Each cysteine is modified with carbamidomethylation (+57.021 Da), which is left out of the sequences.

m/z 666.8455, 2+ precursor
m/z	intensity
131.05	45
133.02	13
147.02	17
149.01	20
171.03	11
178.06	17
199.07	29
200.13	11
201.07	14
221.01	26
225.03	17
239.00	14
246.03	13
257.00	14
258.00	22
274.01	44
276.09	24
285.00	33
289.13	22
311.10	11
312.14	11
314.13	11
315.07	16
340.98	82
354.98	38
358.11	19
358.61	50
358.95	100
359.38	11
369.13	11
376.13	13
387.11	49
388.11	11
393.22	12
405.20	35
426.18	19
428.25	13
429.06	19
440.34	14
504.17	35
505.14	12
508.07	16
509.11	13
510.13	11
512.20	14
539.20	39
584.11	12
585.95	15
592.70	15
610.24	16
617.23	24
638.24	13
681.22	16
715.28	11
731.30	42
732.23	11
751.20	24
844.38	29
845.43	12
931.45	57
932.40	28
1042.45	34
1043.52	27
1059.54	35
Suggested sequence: ICQSLNLVEEK, probability 0.99
Mods: only the fixed ones | Formula: C56H97N15O20S | Precursor mass error: +0.7 ppm | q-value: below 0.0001 | Source protein: Protein Thf1 (thf1, Q116P5) | Protein's organism: Trichodesmium erythraeum
Peaks accounted for:
131.05	45	unknown
133.02	13	unknown
147.02	17	y1
149.01	20	unknown
171.03	11	unknown
178.06	17	unknown
199.07	29	unknown
200.13	11	unknown
201.07	14	unknown
221.01	26	unknown
225.03	17	unknown
239.00	14	unknown
246.03	13	a2
257.00	14	unknown
258.00	22	unknown
274.01	44	b2
276.09	24	y2
285.00	33	unknown
289.13	22	unknown
311.10	11	unknown
312.14	11	unknown
314.13	11	unknown
315.07	16	unknown
340.98	82	unknown
354.98	38	unknown
358.11	19	unknown
358.61	50	unknown
358.95	100	unknown
359.38	11	unknown
369.13	11	unknown
376.13	13	unknown
387.11	49	y3-H2O
388.11	11	unknown
393.22	12	unknown
405.20	35	y3
426.18	19	unknown
428.25	13	unknown
429.06	19	unknown
440.34	14	unknown
504.17	35	y4
505.14	12	y4+i
508.07	16	unknown
509.11	13	unknown
510.13	11	unknown
512.20	14	unknown
539.20	39	unknown
584.11	12	b5-H2O
585.95	15	unknown
592.70	15	unknown
610.24	16	y10^2
617.23	24	y5
638.24	13	unknown
681.22	16	unknown
715.28	11	unknown
731.30	42	y6
732.23	11	y6+i
751.20	24	unknown
844.38	29	y7
845.43	12	y7+i
931.45	57	y8
932.40	28	y8+i
1042.45	34	y9-NH3
1043.52	27	y9-NH3+i
1059.54	35	y9

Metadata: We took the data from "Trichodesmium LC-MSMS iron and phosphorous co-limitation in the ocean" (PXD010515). Sample from Trichodesmium erythraeum IMS101. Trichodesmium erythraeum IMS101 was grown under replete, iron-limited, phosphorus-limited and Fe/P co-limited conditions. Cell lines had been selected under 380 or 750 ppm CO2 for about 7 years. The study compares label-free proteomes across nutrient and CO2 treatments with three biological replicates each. Recorded for this sample: strain: IMS101. Protease: trypsin. Note that the instrument was Orbitrap Fusion. MS2 resolution: low (0.5 m/z tolerance).